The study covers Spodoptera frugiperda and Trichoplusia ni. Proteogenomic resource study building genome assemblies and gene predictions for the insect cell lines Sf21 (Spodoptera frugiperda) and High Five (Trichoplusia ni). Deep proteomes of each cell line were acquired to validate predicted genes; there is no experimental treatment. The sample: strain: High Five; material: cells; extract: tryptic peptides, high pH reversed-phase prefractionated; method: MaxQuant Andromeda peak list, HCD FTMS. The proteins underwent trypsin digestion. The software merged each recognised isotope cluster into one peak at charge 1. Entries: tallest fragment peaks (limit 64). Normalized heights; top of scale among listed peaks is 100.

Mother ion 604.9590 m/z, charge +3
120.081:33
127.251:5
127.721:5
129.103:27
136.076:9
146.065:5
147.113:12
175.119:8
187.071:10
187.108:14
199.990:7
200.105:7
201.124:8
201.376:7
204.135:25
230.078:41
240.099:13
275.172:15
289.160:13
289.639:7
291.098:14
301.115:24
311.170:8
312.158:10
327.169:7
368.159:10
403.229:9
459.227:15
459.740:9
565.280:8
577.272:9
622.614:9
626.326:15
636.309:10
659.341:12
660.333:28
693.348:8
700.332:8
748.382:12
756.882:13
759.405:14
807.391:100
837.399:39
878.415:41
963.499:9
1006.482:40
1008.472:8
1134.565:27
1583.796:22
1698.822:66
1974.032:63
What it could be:
1. (carb)-ADALQHGAAQFEQQAGK (80%)
Observed mass: 1811.855 Da
Peaks accounted for:
immonium F 120.081
y1-H2O 129.103
y1 147.113
internal DA 187.071
y2-NH3 187.108
internal AQ 200.105
y2 204.135
b2 230.078
y3 275.172
b3 301.115
y4 403.229
y8-H2O²⁺ 459.227
b11²⁺ 577.272
y12²⁺ 636.309
y6 660.333
y13²⁺ 700.332
y14²⁺ 756.882
y7 807.391
b9 878.415
b10 1006.482
y11 1134.565
y15 1583.796
y16 1698.822